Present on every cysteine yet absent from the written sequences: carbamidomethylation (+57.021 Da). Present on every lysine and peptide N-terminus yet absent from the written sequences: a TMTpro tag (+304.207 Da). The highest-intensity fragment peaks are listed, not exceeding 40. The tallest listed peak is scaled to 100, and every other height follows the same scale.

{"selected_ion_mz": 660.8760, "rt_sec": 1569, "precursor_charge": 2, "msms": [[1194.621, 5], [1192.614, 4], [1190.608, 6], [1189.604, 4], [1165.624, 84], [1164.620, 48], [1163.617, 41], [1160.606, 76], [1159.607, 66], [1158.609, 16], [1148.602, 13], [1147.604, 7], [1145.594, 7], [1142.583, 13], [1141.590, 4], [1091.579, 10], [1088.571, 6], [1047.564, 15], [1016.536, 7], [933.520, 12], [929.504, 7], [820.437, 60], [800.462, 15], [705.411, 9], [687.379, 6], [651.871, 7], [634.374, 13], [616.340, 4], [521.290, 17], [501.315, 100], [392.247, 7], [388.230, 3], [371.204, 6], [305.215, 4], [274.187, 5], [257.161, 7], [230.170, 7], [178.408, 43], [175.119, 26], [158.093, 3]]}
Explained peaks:
mz,ion
175.119,y1 +R
274.187,y2 +V
388.230,y3 +N
501.315,y4 +L
616.340,y5 +D
687.379,y6 +A
800.462,y7 +I
929.504,y8 +E
392.247,b1 +S
521.290,b2 +E
634.374,b3 +I
705.411,b4 +A
820.437,b5 +D
933.520,b6 +L
1047.564,b7 +N
158.093,y1-NH3
257.161,y2-NH3
371.204,y3-NH3
651.871,parent-H2O 2+
305.215,intact tag
Best candidate: SEIADLNVR
Probability: 99%
Elemental formula: C50[13C]7H98N14[15N]2O19
Theoretical neutral mass: 1319.7370 Da
Precursor error: +0.4 ppm
Bond coverage: 8 of 8
Protein match: Keratin, type II cytoskeletal 80 (KRT80, Q6KB66)
Protein positions: 297-305
Species: Homo sapiens

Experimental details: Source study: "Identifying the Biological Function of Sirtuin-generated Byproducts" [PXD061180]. The biological material was derived from Homo sapiens. Conditions of this sample: strain: HCT116; material: cell lysate; extract: soluble fraction after 48-58 °C heat gradient; multiplexed treatments: water control, O-acetyl-ADP-ribose, ADP-ribose, nicotinamide, NAD, AMP (1 mM each). Proteolytic enzyme: trypsin. Data were collected with HCD fragmentation on Orbitrap Fusion Lumos.